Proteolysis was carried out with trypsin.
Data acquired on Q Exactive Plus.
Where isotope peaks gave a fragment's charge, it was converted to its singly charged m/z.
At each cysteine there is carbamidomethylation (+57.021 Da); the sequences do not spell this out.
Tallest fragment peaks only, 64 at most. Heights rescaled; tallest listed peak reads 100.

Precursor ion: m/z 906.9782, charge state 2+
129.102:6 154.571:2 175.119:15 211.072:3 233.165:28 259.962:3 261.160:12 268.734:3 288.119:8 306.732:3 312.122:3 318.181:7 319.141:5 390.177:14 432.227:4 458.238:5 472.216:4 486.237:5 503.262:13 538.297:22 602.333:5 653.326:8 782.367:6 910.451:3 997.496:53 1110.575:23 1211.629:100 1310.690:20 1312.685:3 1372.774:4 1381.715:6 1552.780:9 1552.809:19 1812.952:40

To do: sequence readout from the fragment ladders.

The neutral mass of the precursor (m/z 906.9782, 2+) is 1811.942 Da.

y ladder, read from the C-terminal end, beginning with water plus a proton (19.018):
y1 175.119: +156.101 = R
y? 538.297: +363.178 = a stretch that the mass alone does not identify
y? 653.326: +115.029 = D
y? 782.367: +129.041 = E
y? 910.451: +128.084 = K
y? 997.496: +87.045 = S
y? 1110.575: +113.079 = L/I
y? 1211.629: +101.054 = T
y? 1310.690: +99.061 = V
y? 1381.715: +71.025 = A
From the end of the y ladder to the whole peptide (MH+): 431.23 = a stretch that the mass alone does not identify

Start at 1.007 (a proton) and follow the b series from the N-terminus:
b2 261.160: +260.153 = possibly F + L/I (order not shown)
b3 318.181: +57.021 = G
b4 432.227: +114.046 = N
b5 503.262: +71.035 = A
b6 602.333: +99.071 = V

Reading, N- to C-terminus: <260.153>GNAVTLSKED<363.178>R (unresolved stretches are given as masses). Leu and Ile weigh the same, so both are written L.

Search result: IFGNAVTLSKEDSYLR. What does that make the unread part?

IF weighs 260.152, for the gap of 260.153.
SYL weighs 363.179, for the gap of 363.178.
Total: 1811.942 Da calculated, 1811.942 Da from the precursor.

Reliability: very strong
Annotation: {"175.12": "y1", "233.17": "a2", "261.16": "b2", "318.18": "b3", "319.14": "internal FGN", "390.18": "internal FGNA", "432.23": "b4", "486.24": "b5-NH3", "503.26": "b5", "538.30": "y4", "602.33": "b6", "653.33": "y5", "782.37": "y6", "910.45": "y7", "997.50": "y8", "1110.58": "y9", "1211.63": "y10", "1310.69": "y11", "1381.72": "y12", "1552.81": "y14", "1812.95": "prec"}